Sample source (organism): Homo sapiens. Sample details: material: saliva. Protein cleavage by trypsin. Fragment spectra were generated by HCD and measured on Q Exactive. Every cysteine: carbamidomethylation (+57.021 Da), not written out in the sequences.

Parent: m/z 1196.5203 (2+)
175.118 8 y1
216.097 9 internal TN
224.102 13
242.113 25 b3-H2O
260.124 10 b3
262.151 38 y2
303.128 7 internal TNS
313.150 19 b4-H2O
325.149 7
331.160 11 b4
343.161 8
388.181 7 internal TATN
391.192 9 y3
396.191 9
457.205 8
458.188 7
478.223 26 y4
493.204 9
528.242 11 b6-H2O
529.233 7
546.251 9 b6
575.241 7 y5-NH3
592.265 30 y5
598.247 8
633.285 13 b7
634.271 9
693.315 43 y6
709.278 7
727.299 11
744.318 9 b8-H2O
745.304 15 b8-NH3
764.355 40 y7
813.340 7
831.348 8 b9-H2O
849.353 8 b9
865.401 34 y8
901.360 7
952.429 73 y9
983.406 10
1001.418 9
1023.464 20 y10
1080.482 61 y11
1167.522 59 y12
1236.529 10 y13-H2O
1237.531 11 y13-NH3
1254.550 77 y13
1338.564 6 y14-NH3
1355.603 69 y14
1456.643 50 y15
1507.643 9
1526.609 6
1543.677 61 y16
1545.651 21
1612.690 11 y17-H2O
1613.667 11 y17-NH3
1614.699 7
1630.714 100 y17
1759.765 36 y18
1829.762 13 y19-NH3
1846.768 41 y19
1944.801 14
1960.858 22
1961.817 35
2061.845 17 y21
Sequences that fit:
  ASTATNSESSTTSSGASTATNSESR (99%)
Modified residues: none
Elemental formula: C89H150N30O47
Calculated monoisotopic mass: 2391.0270 Da
Precursor mass error: -0.4 ppm
Backbone bonds with an ion: 21 of 24
Protein: Mucin-21 (MUC21, Q5SSG8)
Taxon: Homo sapiens
Measured neutral mass: 2391.026 Da